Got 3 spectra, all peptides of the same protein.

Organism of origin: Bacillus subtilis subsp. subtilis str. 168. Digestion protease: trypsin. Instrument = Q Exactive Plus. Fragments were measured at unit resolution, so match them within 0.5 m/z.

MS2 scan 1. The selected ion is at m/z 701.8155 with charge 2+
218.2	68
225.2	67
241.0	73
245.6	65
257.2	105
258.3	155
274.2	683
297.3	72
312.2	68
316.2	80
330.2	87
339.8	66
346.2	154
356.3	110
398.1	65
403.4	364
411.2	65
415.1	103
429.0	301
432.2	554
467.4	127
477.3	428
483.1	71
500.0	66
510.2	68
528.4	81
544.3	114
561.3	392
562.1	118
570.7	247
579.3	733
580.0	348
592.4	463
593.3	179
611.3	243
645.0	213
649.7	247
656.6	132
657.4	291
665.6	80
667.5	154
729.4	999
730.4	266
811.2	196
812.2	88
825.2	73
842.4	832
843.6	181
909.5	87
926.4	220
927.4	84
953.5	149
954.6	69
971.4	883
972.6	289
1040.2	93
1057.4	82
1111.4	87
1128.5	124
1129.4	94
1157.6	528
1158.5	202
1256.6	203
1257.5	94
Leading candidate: NMWEIHDMAQK
Probability correct: 0.99
Identified fragments: y3 346.2; y4 477.3; y5 592.4; y6 729.4; y7 842.4; y8 971.4; y9 1157.6; y9++ 579.3; y10++ 645.0; b3 432.2; b4 561.3; b7 926.4; b8 1057.4; b9 1128.5; b10 1256.6; y2-H2O 257.2; y2-NH3 258.3; y8-H2O 953.5; b3-NH3 415.1; b4-NH3 544.3; b5-NH3 657.4; b7-NH3 909.5; b9-NH3 1111.4; a2 218.2; b4 M+1 562.1; y5 M+1 593.3; y6 M+1 730.4; y7 M+1 843.6; b7 M+1 927.4; y8 M+1 972.6; b9 M+1 1129.4; y9 M+1 1158.5; b10 M+1 1257.5

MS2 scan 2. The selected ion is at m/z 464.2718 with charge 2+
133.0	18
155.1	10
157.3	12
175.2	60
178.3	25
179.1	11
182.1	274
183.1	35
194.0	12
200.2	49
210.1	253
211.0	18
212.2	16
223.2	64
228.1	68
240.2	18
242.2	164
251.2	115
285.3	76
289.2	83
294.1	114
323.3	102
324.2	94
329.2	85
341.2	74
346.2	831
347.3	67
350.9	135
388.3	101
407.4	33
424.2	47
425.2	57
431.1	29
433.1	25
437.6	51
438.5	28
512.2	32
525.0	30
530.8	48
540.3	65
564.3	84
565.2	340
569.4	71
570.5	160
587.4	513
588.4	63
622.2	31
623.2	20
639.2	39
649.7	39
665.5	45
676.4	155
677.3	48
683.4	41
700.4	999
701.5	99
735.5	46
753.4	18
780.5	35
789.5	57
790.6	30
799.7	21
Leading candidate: QVIQLGNR
Probability correct: 0.99
Identified fragments: y1 175.2; y2 289.2; y3 346.2; y5 587.4; y5++ 294.1; y6 700.4; y6++ 350.9; b2 228.1; b3 341.2; y3-NH3 329.2; y5-H2O 569.4; y6-NH3 683.4; b2-H2O 210.1; b3-H2O 323.3; b5-H2O 564.3; b5-NH3 565.2; a2 200.2; y5 M+1 588.4; y6 M+1 701.5

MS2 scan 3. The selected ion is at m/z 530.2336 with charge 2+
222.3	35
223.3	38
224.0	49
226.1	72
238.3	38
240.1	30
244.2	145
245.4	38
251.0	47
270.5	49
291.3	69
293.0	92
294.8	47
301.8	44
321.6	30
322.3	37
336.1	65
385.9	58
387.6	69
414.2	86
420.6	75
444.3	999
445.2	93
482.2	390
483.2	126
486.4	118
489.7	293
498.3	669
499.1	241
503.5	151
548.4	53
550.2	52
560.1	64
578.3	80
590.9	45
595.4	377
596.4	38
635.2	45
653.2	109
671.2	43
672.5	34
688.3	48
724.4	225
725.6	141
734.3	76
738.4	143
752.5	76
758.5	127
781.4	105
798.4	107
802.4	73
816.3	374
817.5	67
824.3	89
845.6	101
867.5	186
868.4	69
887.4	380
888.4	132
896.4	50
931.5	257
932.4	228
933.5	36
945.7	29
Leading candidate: TAYELC[Carbamidomethyl]M[Oxidation]R
Probability correct: 0.99
Identified fragments: y2 322.3; y3 482.2; y4 595.4; y5 724.4; y6 887.4; y6++ 444.3; b3 336.1; b5 578.3; b6 738.4; y3 M+1 483.2; y4 M+1 596.4; y6 M+1 888.4

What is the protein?
Antilisterial bacteriocin subtilosin biosynthesis protein AlbA (albA, P71011).

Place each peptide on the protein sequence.
TAYELCMR (47-54), QVIQLGNR (94-101), NMWEIHDMAQK (270-280).

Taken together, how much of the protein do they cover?
27 of 448 residues (6%).